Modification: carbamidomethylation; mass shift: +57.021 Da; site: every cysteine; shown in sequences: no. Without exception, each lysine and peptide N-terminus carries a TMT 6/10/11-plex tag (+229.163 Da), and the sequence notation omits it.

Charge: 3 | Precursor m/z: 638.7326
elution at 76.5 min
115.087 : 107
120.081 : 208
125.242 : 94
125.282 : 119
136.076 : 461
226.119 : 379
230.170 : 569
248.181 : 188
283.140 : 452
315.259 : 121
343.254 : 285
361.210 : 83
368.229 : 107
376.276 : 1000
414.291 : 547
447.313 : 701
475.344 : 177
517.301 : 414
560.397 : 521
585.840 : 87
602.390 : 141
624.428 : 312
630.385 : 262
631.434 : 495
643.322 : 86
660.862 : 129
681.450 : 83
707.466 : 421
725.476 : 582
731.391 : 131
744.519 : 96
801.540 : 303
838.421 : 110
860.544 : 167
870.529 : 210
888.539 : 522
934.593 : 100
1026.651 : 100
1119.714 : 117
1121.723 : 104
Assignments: 136.076 [Imm-Y] | 226.119 [internal PQ] | 230.170 [intact tag] | 283.140 [internal PQG] | 315.259 [a(1)] | 343.254 [b(1)] | 376.276 [y(1)] | 414.291 [b(2)] | 447.313 [y(2)] | 560.397 [y(3)] | 624.428 [b(4)] | 631.434 [y(4)] | 707.466 [b(5)-H2O] | 725.476 [b(5)] | 744.519 [y(5)] | 801.540 [y(6)] | 860.544 [a(6)] | 870.529 [b(6)-H2O] | 888.539 [b(6)] | 1026.651 [y(8)]
First choice: LAPITYPQGLALAK
Posterior probability: 0.99
Next best: n/a
Modified residues: only the fixed ones | Monoisotopic mass: 1913.1756 Da | Species: Gadus morhua

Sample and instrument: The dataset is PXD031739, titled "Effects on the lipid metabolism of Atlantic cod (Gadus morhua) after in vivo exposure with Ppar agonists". In terms of species, the sample is from Gadus morhua. Sample conditions: material: liver. Digestion enzyme: trypsin. Fragmentation: HCD; instrument: Q Exactive.